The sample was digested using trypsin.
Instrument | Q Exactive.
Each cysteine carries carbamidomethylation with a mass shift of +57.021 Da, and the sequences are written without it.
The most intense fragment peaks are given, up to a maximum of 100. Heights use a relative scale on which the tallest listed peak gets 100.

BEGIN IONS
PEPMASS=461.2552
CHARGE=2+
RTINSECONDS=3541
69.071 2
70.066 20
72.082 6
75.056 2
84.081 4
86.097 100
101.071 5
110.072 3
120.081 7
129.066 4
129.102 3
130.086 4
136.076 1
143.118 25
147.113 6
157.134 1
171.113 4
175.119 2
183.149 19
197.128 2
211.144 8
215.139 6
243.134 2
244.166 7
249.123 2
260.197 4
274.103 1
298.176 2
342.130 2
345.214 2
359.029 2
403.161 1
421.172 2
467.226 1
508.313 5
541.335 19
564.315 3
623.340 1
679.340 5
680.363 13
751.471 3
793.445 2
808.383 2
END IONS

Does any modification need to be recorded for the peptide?
No reportable modification.

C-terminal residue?
K = lysine.

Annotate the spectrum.
- y1, 147.113
- y2, 260.197
- y4, 508.313
- y5, 623.340
- y6, 680.363
- y7, 793.445
- b2, 129.066
- y1-H2O, 129.102
- y1-NH3, 130.086
- a2, 101.071
- GL-CO internal, 143.118
- GL internal, 171.113
- TF internal, 249.123
- GDT internal, 274.103
- GDTF internal, 421.172
- immonium K-NH3, 84.081
- immonium L/I, 86.097
- immonium F, 120.081

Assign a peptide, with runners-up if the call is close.
1. AGLGDTFIK: 99%

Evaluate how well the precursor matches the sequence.
The expected m/z is 461.2556, making the error -1.0 ppm.

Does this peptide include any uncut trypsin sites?
None.

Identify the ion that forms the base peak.
The signal at m/z 86.097 is annotated immonium L/I: the immonium ion of leucine or isoleucine.